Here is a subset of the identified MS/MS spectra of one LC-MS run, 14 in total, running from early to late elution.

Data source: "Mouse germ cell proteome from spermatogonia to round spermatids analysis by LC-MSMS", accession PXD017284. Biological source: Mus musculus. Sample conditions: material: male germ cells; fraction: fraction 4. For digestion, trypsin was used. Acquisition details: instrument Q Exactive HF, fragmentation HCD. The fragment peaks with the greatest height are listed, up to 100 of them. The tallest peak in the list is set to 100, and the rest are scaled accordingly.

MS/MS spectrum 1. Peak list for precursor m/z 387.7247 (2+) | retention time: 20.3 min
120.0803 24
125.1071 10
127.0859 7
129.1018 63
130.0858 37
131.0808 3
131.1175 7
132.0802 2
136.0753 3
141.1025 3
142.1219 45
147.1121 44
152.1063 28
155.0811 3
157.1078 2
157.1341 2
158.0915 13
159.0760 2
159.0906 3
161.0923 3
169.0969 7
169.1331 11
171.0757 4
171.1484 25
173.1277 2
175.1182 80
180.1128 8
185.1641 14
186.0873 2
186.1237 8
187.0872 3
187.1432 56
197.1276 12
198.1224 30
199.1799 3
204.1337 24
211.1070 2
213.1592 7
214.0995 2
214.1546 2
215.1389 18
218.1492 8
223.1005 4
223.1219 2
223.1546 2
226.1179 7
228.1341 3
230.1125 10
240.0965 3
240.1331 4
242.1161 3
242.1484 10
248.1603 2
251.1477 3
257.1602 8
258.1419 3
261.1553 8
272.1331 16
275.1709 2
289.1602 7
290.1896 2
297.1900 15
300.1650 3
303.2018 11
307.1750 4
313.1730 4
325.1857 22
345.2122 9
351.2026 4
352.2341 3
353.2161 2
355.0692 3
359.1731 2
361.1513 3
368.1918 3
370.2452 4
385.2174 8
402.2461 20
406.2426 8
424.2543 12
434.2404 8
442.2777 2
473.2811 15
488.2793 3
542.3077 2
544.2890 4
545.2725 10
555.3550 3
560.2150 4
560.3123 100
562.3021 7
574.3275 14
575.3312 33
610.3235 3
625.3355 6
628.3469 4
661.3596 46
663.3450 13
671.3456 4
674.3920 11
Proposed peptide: LTSALNR, strong, 85%; or ITSALNR, very weak, 15%
These differ only by I and L, which have the same mass.
Labelled peaks for the first candidate: 157.11 (y1-H2O), 158.09 (y1-NH3), 175.12 (y1), 187.14 (a2), 197.13 (b2-H2O), 215.14 (b2), 272.13 (y2-NH3), 289.16 (y2), 385.22 (y3-NH3), 402.25 (y3), 473.28 (y4), 542.31 (y5-H2O), 560.31 (y5), 661.36 (y6)

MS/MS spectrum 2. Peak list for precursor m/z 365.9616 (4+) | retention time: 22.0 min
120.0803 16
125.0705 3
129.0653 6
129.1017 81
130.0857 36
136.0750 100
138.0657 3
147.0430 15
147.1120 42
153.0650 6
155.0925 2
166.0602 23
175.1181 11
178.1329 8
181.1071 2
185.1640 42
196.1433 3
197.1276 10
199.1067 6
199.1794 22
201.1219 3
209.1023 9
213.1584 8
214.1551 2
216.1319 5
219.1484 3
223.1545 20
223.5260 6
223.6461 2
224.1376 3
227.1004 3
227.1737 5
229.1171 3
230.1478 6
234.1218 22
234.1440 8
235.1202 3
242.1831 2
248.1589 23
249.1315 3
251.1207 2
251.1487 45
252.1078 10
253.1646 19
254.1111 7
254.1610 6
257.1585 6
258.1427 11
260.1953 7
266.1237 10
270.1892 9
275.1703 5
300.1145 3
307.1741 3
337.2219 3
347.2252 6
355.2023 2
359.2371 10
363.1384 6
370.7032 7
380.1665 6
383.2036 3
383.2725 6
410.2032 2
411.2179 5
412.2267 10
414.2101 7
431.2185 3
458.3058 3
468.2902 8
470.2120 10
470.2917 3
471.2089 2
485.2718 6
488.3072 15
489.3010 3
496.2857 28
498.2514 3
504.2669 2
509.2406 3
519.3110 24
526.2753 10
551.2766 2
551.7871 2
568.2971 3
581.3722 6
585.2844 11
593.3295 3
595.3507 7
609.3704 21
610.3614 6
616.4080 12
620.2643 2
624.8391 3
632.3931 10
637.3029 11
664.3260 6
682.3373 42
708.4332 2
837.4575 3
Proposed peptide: VLIRPEVQNHQK, very strong, 99%
Labelled peaks: 129.10 (y1-H2O), 130.09 (y1-NH3), 147.11 (y1), 185.16 (a2), 213.16 (b2), 257.16 (y2-H2O), 258.14 (y2-NH3), 275.17 (y2), 412.23 (y3), 468.29 (b8 2+), 509.24 (y4-NH3), 526.28 (y4), 568.30 (y9 2+), 624.84 (y10 2+), 637.30 (y5-NH3), 708.43 (b6)
Looks chimeric with: YLHPSSYTK, 3+, precursor 365.85. Ions: 248.16 (y2), 411.22 (y3), 414.21 (b3), 498.25 (y4), 585.28 (y5), 682.34 (y6)

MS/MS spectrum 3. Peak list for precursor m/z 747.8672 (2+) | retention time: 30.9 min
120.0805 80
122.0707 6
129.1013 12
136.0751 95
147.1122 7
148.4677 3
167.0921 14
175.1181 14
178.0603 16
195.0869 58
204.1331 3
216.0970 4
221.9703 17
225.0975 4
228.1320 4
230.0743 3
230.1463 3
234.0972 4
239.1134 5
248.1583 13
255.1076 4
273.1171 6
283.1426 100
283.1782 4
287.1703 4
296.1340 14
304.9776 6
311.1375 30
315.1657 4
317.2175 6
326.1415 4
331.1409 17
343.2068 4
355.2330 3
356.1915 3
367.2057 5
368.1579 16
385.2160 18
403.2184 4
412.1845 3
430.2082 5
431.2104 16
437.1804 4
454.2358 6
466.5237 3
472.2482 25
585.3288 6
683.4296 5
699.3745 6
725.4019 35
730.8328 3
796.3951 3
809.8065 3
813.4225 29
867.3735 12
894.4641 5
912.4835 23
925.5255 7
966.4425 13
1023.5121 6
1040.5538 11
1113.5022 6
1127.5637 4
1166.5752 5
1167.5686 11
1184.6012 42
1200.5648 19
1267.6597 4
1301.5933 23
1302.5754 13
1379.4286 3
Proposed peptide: FYGSQVNNISHTK, very strong, 99%
Labelled peaks: 120.08 (F immonium), 129.10 (y1-H2O), 136.08 (Y immonium), 147.11 (y1), 216.10 (int SQ), 225.10 (int SH), 228.13 (int QV), 230.15 (y2-H2O), 239.11 (int HT), 248.16 (y2), 255.11 (int GSQ-H2O), 273.12 (int GSQ), 283.14 (a2), 311.14 (b2), 315.17 (int SQV), 326.14 (int SHT), 367.21 (y3-H2O), 368.16 (b3), 385.22 (y3), 437.18 (b4-H2O), 454.24 (y4-H2O), 472.25 (y4), 585.33 (y5), 699.37 (y6), 796.40 (y7-NH3), 813.42 (y7), 894.46 (y8-H2O), 912.48 (y8), 1023.51 (y9-NH3), 1040.55 (y9), 1127.56 (y10), 1166.58 (y11-H2O), 1167.57 (y11-NH3), 1184.60 (y11)
Looks chimeric with: GHTSFVNSC(cam)YPAR, 2+, precursor 748.34. Ions: 175.12 (y1), 195.09 (b2), 296.13 (b3), 343.21 (y3), 867.37 (y7), 966.44 (y8), 1113.50 (y9), 1301.59 (y11)

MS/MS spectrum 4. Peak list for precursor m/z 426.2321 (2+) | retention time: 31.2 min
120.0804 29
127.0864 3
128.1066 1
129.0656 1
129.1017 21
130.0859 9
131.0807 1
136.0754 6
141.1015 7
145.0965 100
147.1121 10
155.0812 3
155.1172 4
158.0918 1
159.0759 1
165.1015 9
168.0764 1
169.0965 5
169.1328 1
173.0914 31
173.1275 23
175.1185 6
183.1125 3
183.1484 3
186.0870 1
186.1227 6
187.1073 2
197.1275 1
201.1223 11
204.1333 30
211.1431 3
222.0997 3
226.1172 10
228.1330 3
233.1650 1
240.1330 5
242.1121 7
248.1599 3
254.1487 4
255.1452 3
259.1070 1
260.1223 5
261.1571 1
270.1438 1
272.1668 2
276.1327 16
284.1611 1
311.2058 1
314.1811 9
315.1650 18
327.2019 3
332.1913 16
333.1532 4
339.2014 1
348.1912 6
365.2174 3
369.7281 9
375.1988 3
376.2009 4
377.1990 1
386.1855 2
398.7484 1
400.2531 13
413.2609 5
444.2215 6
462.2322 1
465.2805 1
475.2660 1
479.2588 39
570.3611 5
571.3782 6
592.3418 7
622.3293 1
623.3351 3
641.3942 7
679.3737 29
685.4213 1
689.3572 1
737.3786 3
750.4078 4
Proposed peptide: TASIFQGK, very strong, 99%
Labelled peaks: 120.08 (F immonium), 129.10 (y1-H2O), 130.09 (y1-NH3), 131.08 (int AS-CO), 145.10 (a2), 147.11 (y1), 155.08 (b2-H2O), 158.09 (int QG-CO), 159.08 (int AS), 173.09 (b2), 173.13 (int SI-CO), 183.11 (int SI-H2O), 186.09 (int QG), 186.12 (y2-H2O), 187.11 (y2-NH3), 201.12 (int SI), 204.13 (y2), 233.17 (int IF-CO), 240.13 (y4 2+), 242.11 (b3-H2O), 260.12 (b3), 261.16 (int IF), 276.13 (int FQ), 314.18 (y3-H2O), 315.17 (y3-NH3), 332.19 (y3), 333.15 (int FQG), 348.19 (int SIF), 462.23 (y4-NH3), 479.26 (y4), 592.34 (y5), 679.37 (y6), 750.41 (y7)

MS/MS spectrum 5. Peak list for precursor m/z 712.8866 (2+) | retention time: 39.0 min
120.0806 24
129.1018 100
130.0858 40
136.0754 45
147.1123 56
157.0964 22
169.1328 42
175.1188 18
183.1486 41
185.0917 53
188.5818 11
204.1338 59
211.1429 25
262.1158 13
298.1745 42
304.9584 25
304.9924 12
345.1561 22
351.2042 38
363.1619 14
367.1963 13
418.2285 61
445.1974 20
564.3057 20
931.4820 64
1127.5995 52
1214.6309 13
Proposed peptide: LPSPVTQVNAPSSK, strong, 90%
Labelled peaks: 129.10 (y1-H2O), 130.09 (y1-NH3), 147.11 (y1), 157.10 (int PS-CO), 183.15 (a2), 185.09 (int PS), 211.14 (b2), 298.17 (b3), 418.23 (y4), 564.31 (y11 2+), 931.48 (y9), 1127.60 (y11), 1214.63 (y12)

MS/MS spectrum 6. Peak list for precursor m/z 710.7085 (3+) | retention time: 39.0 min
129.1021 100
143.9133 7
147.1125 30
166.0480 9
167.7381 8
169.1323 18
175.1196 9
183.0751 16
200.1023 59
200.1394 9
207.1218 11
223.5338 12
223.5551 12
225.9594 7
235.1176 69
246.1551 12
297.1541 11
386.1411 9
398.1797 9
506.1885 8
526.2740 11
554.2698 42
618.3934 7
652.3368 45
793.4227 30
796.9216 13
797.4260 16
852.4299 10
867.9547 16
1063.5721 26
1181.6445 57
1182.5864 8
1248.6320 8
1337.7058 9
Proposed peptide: AQPVPHYGVPYKPHIAEAR, strong, 90%
Labelled peaks: 175.12 (y1), 183.08 (b2-NH3), 200.10 (b2), 246.16 (y2), 297.15 (b3), 398.18 (int PHY), 526.27 (int YKPH), 554.27 (int PHYGV), 793.42 (y7), 867.95 (y15 2+), 1181.64 (y10), 1337.71 (b12)

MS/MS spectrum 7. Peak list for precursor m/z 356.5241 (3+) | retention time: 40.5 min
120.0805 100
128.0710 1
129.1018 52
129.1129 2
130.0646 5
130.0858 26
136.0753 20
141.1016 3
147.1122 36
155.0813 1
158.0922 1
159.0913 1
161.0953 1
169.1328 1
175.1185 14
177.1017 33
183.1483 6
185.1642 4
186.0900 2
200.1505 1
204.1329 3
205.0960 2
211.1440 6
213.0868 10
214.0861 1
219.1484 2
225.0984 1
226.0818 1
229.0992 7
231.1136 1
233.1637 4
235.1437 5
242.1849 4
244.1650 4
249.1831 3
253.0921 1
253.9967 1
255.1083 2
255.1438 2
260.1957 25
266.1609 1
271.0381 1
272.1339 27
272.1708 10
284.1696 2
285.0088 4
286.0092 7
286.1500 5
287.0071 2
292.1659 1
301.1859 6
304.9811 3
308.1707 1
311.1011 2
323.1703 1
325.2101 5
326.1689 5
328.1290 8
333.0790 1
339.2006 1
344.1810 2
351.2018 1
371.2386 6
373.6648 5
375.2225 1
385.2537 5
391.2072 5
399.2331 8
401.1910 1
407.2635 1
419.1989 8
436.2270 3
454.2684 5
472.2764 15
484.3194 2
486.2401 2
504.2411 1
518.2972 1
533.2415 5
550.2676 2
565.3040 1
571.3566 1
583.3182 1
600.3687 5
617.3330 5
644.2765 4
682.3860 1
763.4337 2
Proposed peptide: RDFNQFIK, very strong, 99%
Labelled peaks: 120.08 (F immonium), 129.10 (y1-H2O), 129.11 (a1), 130.09 (y1-NH3), 147.11 (y1), 204.13 (y3 2+), 242.18 (y2-H2O), 255.11 (b2-NH3), 260.20 (y2), 272.13 (b2), 391.21 (a3), 401.19 (b3-H2O), 407.26 (y3), 419.20 (b3), 518.30 (y4-NH3), 533.24 (b4), 644.28 (b5-NH3)

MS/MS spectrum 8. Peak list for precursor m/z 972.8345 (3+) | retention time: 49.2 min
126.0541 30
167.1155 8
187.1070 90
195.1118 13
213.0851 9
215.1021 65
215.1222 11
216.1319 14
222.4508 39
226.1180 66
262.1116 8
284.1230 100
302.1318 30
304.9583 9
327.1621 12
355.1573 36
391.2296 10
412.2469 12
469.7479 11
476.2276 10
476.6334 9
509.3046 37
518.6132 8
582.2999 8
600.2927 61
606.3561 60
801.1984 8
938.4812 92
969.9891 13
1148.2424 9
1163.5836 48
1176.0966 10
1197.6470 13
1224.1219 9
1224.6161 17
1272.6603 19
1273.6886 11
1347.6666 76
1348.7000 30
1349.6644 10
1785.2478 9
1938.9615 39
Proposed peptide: DVSAPPPVSKPPAPTQPSPQPQIPC(cam)PAR, strong, 90%
Labelled peaks: 167.12 (int PP-CO), 187.11 (a2), 195.11 (int PP), 215.10 (b2), 216.13 (int SK), 226.12 (int QP), 284.12 (b3-H2O), 302.13 (b3), 327.16 (int PTQ), 355.16 (b4-H2O), 391.23 (int PPPV), 469.75 (y8 2+), 509.30 (int PPVSK), 582.30 (y10 2+), 600.29 (y5), 606.36 (int PPPVSK), 938.48 (y8), 969.99 (y18 2+), 1163.58 (y10), 1224.12 (y23 2+), 1224.62 (y23 2+ iso1), 1272.66 (y24 2+), 1347.67 (y12), 1938.96 (y18)

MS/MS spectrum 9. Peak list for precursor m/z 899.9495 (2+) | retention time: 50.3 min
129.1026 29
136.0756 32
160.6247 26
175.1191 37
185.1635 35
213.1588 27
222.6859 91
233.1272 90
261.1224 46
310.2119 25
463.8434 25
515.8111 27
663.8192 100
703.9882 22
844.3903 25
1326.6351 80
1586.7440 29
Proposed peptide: VLPYPFTHHQQFER, strong, 90%
Labelled peaks: 136.08 (Y immonium), 175.12 (y1), 185.16 (a2), 213.16 (b2), 233.13 (int PY-CO), 261.12 (int PY), 310.21 (b3), 663.82 (y10 2+), 1326.64 (y10), 1586.74 (y12)

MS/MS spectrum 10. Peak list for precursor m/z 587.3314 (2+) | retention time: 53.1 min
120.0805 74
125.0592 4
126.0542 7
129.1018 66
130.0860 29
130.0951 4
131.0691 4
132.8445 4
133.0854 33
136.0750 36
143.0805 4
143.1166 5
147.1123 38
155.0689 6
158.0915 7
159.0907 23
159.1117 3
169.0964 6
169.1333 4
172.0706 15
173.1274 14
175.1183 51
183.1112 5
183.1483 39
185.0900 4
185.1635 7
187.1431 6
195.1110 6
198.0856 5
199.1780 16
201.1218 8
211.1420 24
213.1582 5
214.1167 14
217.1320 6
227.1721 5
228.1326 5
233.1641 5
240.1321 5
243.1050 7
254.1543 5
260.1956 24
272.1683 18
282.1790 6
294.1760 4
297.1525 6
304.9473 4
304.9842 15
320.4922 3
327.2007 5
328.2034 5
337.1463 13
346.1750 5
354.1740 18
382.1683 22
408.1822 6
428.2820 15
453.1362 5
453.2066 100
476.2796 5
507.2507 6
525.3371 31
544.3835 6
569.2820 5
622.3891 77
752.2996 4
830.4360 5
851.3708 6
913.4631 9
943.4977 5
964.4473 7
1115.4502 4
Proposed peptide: (pyro)-QVGNAVPPPLAK, very strong, 98%
Labelled peaks: 129.10 (y1-H2O), 130.09 (y1-NH3), 147.11 (y1), 183.11 (a2), 201.12 (y2-NH3), 240.13 (a3), 243.11 (int GNA), 282.18 (int PLA), 354.17 (a4), 382.17 (b4), 428.28 (y4), 453.21 (b5), 525.34 (y5), 622.39 (y6)

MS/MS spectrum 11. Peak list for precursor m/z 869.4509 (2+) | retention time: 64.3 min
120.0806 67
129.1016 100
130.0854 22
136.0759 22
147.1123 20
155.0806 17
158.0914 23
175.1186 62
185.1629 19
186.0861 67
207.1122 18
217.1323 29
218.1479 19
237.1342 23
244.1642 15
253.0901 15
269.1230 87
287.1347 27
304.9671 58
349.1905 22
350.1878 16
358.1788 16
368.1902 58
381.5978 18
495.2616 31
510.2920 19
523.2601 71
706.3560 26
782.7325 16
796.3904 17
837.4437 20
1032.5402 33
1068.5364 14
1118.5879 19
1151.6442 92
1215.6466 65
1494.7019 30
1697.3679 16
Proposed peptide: NATVHPGLELPLM(ox)MAK, strong, 95%
Labelled peaks: 129.10 (y1-H2O), 130.09 (y1-NH3), 147.11 (y1), 155.08 (int PG), 158.09 (a2), 186.09 (b2), 218.15 (y2), 237.13 (int VH), 269.12 (b3-H2O), 287.13 (b3), 349.19 (y3), 358.18 (int PLM(ox)), 368.19 (b4-H2O), 495.26 (a5), 510.29 (int PGLEL), 523.26 (b5), 706.36 (y6), 796.39 (b15 2+), 1032.54 (b10), 1118.59 (y10), 1151.64 (y11-CH4SO), 1215.65 (y11)

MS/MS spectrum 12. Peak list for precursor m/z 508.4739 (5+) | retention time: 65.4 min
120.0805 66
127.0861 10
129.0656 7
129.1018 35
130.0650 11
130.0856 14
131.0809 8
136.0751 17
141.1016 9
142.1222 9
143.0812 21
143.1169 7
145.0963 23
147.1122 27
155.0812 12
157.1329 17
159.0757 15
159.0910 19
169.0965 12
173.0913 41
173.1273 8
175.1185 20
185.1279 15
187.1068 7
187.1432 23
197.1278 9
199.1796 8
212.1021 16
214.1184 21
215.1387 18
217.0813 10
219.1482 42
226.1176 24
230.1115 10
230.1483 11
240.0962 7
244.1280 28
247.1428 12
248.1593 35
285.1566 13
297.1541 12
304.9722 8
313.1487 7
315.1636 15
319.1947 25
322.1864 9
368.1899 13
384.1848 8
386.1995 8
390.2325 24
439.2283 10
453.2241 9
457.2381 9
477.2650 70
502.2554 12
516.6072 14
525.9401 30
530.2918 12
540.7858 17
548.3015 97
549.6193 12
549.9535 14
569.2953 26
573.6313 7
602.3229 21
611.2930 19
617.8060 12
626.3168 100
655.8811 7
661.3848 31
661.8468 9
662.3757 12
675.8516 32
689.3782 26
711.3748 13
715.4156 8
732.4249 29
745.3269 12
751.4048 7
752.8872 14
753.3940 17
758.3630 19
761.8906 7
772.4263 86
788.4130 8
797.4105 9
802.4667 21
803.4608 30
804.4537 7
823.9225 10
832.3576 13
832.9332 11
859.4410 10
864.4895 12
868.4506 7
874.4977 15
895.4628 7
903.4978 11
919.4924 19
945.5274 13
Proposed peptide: KKVEHEISEGNVATAAAAALASAATK, very strong, 99%
Labelled peaks: 129.10 (b2 2+), 130.09 (y1-NH3), 131.08 (int AS-CO), 143.08 (int AA), 145.10 (int AT-CO), 147.11 (y1), 155.08 (int AT-H2O), 157.13 (int AL-CO), 159.08 (int AS), 173.09 (int AT), 185.13 (int AL), 187.11 (y4-NH3 2+), 212.10 (int ASA-H2O), 214.12 (int NV), 217.08 (int SE), 226.12 (int ATA-H2O), 230.11 (int ASA), 230.15 (y2-H2O), 244.13 (int ATA), 248.16 (y2), 285.16 (int NVA), 315.16 (int ATAA), 319.19 (y3), 386.20 (int NVAT), 390.23 (y4), 457.24 (y24 5+), 477.27 (y5), 530.29 (y6-H2O), 540.79 (b9 2+), 548.30 (y6), 569.30 (b10 2+), 617.81 (b11-NH3 2+), 626.32 (b11 2+), 661.38 (y7), 675.85 (b12 2+), 711.37 (b13 2+), 732.42 (y8), 751.40 (b6), 752.89 (b14-H2O 2+), 753.39 (b14-H2O 2+ iso1), 761.89 (b14 2+), 788.41 (b15-H2O 2+), 797.41 (b15 2+), 803.46 (y9), 823.92 (b16-H2O 2+), 832.93 (b16 2+), 859.44 (b17-H2O 2+), 864.49 (b7), 868.45 (b17 2+), 874.50 (y10), 945.53 (y11)

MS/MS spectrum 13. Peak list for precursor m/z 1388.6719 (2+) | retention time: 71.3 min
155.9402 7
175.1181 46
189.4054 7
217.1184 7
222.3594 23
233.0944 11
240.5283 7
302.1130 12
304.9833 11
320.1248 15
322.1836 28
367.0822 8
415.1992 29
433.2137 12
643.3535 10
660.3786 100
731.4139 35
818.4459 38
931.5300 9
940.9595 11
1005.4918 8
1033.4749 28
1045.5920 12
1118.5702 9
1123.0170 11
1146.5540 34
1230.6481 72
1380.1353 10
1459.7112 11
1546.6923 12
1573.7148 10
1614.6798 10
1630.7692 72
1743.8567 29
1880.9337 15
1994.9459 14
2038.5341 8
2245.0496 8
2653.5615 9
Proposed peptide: TMSIVSYNHLGNNDGQNLSAPLQFR, very strong, 99%
Labelled peaks: 175.12 (y1), 233.09 (b2), 302.11 (b3-H2O), 320.12 (b3), 322.18 (y2), 415.20 (b4-H2O), 433.21 (b4), 643.35 (y5-NH3), 660.38 (y5), 731.41 (y6), 818.45 (y7), 931.53 (y8), 940.96 (y17 2+), 1033.47 (b9), 1045.59 (y9), 1123.02 (y20 2+), 1146.55 (b10), 1230.65 (y11), 1380.14 (parent-NH3 2+), 1459.71 (y13), 1546.69 (b14), 1630.77 (y15), 1743.86 (y16), 1880.93 (y17), 1994.95 (y18), 2245.05 (y20)

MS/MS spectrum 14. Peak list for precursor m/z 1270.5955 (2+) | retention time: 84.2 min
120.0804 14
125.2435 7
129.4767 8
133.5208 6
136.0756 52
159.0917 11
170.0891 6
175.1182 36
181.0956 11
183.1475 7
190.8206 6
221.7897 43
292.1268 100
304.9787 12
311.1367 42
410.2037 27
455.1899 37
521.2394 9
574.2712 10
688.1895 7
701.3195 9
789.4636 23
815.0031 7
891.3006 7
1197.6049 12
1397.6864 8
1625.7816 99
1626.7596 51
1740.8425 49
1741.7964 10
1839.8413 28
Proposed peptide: YQYFVVDPMAEYNMPQYILR, strong, 90%
Labelled peaks: 120.08 (F immonium), 136.08 (Y immonium), 175.12 (y1), 292.13 (b2), 311.14 (int YF), 410.20 (int YFV), 455.19 (b3), 701.32 (b5), 789.46 (y6), 1197.60 (y9), 1397.69 (y11), 1625.78 (y13), 1740.84 (y14), 1839.84 (y15)